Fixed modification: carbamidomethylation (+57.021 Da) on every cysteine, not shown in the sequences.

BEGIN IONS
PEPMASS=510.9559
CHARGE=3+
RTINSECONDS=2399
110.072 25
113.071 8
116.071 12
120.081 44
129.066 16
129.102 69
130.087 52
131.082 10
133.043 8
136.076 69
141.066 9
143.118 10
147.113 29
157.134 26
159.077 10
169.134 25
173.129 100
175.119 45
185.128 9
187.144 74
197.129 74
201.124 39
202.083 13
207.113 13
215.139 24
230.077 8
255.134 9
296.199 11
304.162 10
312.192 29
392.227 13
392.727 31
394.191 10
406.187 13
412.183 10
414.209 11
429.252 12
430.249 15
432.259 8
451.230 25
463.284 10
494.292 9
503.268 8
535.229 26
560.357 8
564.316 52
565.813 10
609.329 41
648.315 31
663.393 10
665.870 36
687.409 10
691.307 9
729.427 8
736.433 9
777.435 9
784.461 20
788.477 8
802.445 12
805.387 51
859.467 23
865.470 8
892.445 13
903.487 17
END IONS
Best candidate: SLLSNLDEVKKER
How sure: 99%
PTMs: none | Formula: C65H115N19O23 | Error: +3.0 ppm | Share of listed intensity explained: 22% | Cleavages seen: 8 of 12 | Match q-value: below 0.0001 | From protein: Programmed cell death 6-interacting protein (PDCD6IP, Q8WUM4) | Measured neutral mass: 1529.846 Da | Order not shown by the fragments: S1-L2, N5-L6, D7-V9
Peak annotations: 173.129 -> a2, 175.119 -> y1, 201.124 -> b2, 296.199 -> b3-H2O, 304.162 -> y2, 432.259 -> y3, 560.357 -> y4, 565.813 -> y9(2+), 609.329 -> y10(2+), 665.870 -> y11(2+), 903.487 -> y7

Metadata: Organisms in this study: Homo sapiens and Mus musculus. PSD fractionation (sucrose/Triton/deoxycholate) or antibody immunoprecipitation from cortex lysate; SDS-PAGE, gel slices trypsin-digested, peptides extracted, stage-tip desalting; nanoLC (EASY-nLC1200) on Q Exactive Plus Orbitrap. Conditions of this sample: strain: hiPSC-derived induced neurons; material: induced neurons; time: 3 weeks; extract: postsynaptic density fraction. Digestion protease: trypsin. Precursors were fragmented using HCD.